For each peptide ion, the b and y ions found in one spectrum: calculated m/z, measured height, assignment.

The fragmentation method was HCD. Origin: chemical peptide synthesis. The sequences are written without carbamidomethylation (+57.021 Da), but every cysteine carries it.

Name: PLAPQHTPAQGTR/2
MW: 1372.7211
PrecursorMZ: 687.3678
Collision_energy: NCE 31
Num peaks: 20
175.119 3 y1
211.144 35 b2
282.181 29 b3
333.188 4 y3
379.234 1 b4
434.225 13 y8^2+
461.247 1 y4
498.254 3 y9^2+
507.293 4 b5
546.781 100 y10^2+
582.299 54 y11^2+
629.337 51 y6
638.841 7 y12^2+
644.352 6 b6
730.384 35 y7
745.399 5 b7
867.443 39 y8
995.502 8 y9
1092.554 56 y10
1163.592 8 y11

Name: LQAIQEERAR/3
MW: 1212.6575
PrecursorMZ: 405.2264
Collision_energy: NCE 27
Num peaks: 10
175.119 2 y1
242.150 9 b2
266.154 3 y4^2+
313.187 2 b3
330.675 1 y5^2+
394.704 5 y6^2+
402.257 1 y3
451.246 11 y7^2+
486.765 100 y8^2+
550.794 32 y9^2+

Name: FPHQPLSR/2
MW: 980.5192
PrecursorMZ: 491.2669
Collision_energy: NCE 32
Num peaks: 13
175.119 10 y1
245.128 9 b2
262.151 3 y2
369.206 62 y6^2+
375.235 2 y3
382.187 8 b3
417.733 29 y7^2+
472.288 100 y4
510.246 3 b4
600.346 50 y5
720.383 2 b6
737.405 40 y6
834.458 5 y7

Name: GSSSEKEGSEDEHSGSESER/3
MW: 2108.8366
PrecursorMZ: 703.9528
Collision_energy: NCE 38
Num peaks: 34
145.061 7 b2
175.119 22 y1
232.093 2 b3
304.162 2 y2
391.194 15 y3
444.694 19 y8^2+
448.167 3 b5
509.215 6 y9^2+
520.236 5 y4
566.729 3 y10^2+
576.262 2 b6
607.268 9 y5
631.250 2 y11^2+
664.290 48 y6
674.766 4 y12^2+
680.268 4 b13^2+
703.277 18 y13^2+
705.305 7 b7
723.784 2 b14^2+
751.322 100 y7
762.326 3 b8
767.798 12 y14^2+
831.846 13 y15^2+
888.381 19 y8
896.367 3 y16^2+
939.883 2 y17^2+
983.399 1 y18^2+
1017.423 7 y9
1093.428 7 b11
1132.450 5 y10
1222.471 6 b12
1261.493 2 y11
1405.546 4 y13
1534.589 1 y14

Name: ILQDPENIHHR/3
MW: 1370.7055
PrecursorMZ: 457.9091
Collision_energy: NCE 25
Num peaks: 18
175.119 6 y1
225.122 1 y3^2+
227.175 21 b2
312.178 9 y2
338.686 3 y5^2+
355.234 3 b3
403.207 3 y6^2+
449.237 14 y3
451.733 100 y7^2+
470.261 1 b4
509.247 40 y8^2+
562.321 3 y4
573.276 67 y9^2+
629.818 53 y10^2+
676.364 5 y5
805.406 2 y6
902.459 24 y7
1017.486 5 y8

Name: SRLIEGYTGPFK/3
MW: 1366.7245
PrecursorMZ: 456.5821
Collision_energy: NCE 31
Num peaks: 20
147.113 22 y1
196.121 3 y3^2+
224.631 2 y4^2+
244.140 27 b2
275.155 6 y5^2+
294.181 11 y2
356.687 3 y6^2+
357.224 48 b3
391.234 45 y3
448.255 87 y4
460.745 5 b8^2+
470.309 74 b4
549.303 100 y5
599.351 40 b5
656.373 95 b6
712.366 12 y6
769.388 43 y7
819.436 20 b7
898.430 8 y8
977.505 2 b9

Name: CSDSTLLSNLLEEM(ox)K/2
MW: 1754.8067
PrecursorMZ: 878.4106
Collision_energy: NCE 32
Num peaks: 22
147.113 16 y1
248.070 42 b2
294.148 36 y2
363.097 81 b3
423.191 29 y3
450.129 18 b4
551.177 12 b5
552.233 58 y4
664.261 17 b6
665.317 36 y5
777.345 8 b7
778.401 18 y6
892.444 27 y7
978.420 3 b9
979.477 100 y8
1091.504 6 b10
1092.561 73 y9
1205.645 35 y10
1306.692 17 y11
1393.724 12 y12
1508.751 9 y13
1595.783 4 y14

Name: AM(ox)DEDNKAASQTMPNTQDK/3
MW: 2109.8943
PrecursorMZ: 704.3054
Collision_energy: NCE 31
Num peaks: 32
147.113 4 y1
219.080 14 b2
262.140 5 y2
334.107 8 b3
351.674 15 y6^2+
390.198 3 y3
417.195 3 y7^2+
446.179 4 b8^2+
463.149 3 b4
481.698 2 b9^2+
491.246 11 y4
525.214 2 b10^2+
578.176 2 b5
589.243 2 b11^2+
605.289 6 y5
639.767 4 b12^2+
692.219 2 b6
702.342 100 y6
767.370 6 y14^2+
820.314 3 b7
824.883 4 y15^2+
833.382 18 y7
889.405 3 y16^2+
891.351 4 b8
934.430 19 y8
946.918 8 y17^2+
962.388 8 b9
1049.420 2 b10
1062.488 3 y9
1149.521 7 y10
1220.558 8 y11
1291.595 4 y12

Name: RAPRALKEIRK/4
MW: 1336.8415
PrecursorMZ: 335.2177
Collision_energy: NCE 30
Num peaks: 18
147.113 20 y1
208.653 40 y3^2+
228.146 21 b2
241.153 61 b4^2+
273.174 10 y4^2+
276.672 56 b5^2+
303.214 32 y2
308.191 28 b8^3+
333.214 78 b6^2+
337.221 9 y5^2+
397.261 100 b7^2+
397.919 11 b10^3+
416.298 68 y3
461.783 35 b8^2+
545.341 65 y4
555.859 7 y9^2+
591.378 8 y10^2+
673.436 5 y5

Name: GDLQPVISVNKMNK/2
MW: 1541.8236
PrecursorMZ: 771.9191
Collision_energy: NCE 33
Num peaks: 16
147.113 17 y1
173.056 3 b2
261.156 12 y2
286.140 47 b3
392.196 6 y3
414.198 9 b4
467.263 5 y8^2+
516.797 3 y9^2+
520.291 7 y4
565.324 26 y10^2+
634.334 19 y5
733.403 6 y6
820.435 34 y7
933.519 29 y8
1032.587 7 y9
1129.640 100 y10

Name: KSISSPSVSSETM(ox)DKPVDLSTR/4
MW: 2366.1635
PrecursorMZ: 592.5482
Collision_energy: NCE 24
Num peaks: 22
344.187 7 b7^2+
363.199 7 y3
426.883 4 y11^3+
437.237 11 b9^2+
476.283 7 y4
498.908 7 y13^3+
503.282 11 b5
527.919 14 y14^3+
560.942 7 y15^3+
589.298 14 y10^2+
591.310 11 y5
622.303 4 y17^3+
639.822 39 y11^2+
687.367 39 b7
704.343 29 y12^2+
747.859 43 y13^2+
786.436 25 b8
787.431 14 y7
791.375 100 y14^2+
840.909 11 y15^2+
873.468 4 b9
884.425 7 y16^2+

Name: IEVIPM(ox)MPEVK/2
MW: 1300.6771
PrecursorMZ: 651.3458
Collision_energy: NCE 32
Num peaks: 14
147.113 2 y1
243.134 99 b2
246.181 5 y2
342.202 68 b3
424.206 22 y7^2+
455.286 3 b4
472.277 22 y4
480.748 2 y8^2+
603.317 7 y5
750.352 3 y6
847.405 100 y7
960.489 14 y8
1059.558 14 y9
1188.600 2 y10